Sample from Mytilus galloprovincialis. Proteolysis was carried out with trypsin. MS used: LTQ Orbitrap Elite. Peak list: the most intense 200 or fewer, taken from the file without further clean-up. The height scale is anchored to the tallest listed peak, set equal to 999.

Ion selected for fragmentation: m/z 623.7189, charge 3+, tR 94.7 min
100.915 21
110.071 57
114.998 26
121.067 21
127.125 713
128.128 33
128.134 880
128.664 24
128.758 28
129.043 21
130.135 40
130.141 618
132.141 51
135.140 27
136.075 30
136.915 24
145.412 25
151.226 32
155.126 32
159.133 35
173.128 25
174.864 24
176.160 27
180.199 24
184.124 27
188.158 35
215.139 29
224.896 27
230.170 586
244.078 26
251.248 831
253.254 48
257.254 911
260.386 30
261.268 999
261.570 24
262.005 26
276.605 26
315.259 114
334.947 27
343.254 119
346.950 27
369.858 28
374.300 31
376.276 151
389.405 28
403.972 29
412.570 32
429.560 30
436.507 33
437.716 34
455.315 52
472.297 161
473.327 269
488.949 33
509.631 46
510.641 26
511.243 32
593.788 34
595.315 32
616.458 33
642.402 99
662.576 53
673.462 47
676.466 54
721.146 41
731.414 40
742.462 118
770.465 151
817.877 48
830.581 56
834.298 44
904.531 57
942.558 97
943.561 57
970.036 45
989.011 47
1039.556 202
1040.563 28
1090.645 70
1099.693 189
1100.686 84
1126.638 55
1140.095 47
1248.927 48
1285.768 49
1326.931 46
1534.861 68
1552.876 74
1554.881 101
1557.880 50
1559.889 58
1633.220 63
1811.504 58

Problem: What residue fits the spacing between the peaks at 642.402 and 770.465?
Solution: Between the peaks lies a gap of 128.063, matching glutamine (Q), for which the residue mass is 128.059.

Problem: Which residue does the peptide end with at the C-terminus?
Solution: Lysine (K).

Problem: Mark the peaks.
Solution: 127.125 reporter ion, 128.128 reporter ion, 128.134 reporter ion, 130.135 reporter ion, 130.141 reporter ion, 230.170 whole tag, 315.259 a1, 343.254 b1, 376.276 y1, 455.315 y2-18, 472.297 b2, 473.327 y2, 642.402 b4, 742.462 a5, 770.465 b5, 830.581 y3, 1039.556 b8, 1040.563 b8 13C, 1099.693 y6

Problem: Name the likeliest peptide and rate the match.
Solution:
1. [TMT6plex]-IEIGQPGDK[TMT6plex]PK[TMT6plex] - 99%

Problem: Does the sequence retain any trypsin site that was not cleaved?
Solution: No site was missed.

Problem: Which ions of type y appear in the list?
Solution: y1, y2, y3 and y6.

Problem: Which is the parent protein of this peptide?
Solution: STE20-like kinase (MGAL_10B065022, A0A8B6CCH4), residues 637 to 647.